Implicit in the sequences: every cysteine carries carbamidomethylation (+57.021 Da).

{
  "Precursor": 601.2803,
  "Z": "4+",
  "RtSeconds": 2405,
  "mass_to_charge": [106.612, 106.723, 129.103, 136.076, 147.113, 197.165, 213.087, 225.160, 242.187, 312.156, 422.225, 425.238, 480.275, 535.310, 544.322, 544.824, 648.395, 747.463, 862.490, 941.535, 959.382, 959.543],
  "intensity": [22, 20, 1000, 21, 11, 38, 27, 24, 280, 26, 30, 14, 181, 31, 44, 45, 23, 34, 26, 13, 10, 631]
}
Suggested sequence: TGQGNVDTYSVDYVDNDKHFK (confidence 60%); other (confidence 40%)
Assigned peaks: 129.103 -> y1-18 | 136.076 -> imm. Y | 147.113 -> y1

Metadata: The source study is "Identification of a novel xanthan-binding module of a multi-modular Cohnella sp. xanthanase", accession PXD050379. Organism(s): Cohnella sp. Sample details: strain: 56 VKM B-36720; genome: JAZDQE000000000; material: culture supernatant (secretome); extract: in-gel tryptic digest. The peptides come from proteins digested with trypsin. Fragmentation: HCD; instrument: Q Exactive HF.